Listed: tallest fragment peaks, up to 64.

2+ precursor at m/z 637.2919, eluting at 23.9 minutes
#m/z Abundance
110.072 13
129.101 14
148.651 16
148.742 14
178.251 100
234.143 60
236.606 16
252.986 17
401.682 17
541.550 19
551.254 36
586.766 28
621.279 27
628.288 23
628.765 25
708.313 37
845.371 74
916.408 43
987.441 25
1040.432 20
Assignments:
234.143,y2 +SK
621.279,y6
708.313,y7 +S
845.371,y8 +H
916.408,y9 +A
987.441,y10 +A
551.254,y11++ +N
586.766,y12++ +A
1040.432,b11
129.101,y1-H2O
628.288,prec-H2O++
110.072,immonium H
Call: TANAAHSSQGDSK
Confidence in the match: 99%
Elemental formula: C49H80N18O22
Precursor mass error: -0.2 ppm
Matched intensity: 64%
Cleavages seen: 8 of 12
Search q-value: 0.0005
Precursor neutral mass: 1272.569 Da
Termini: one end was not made by the enzyme
Order taken from the database: S8-D11, S12-K13

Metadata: Sample conditions: organism: Saccharomyces cerevisiae. The digestion used trypsin. Peptide fragmentation: HCD.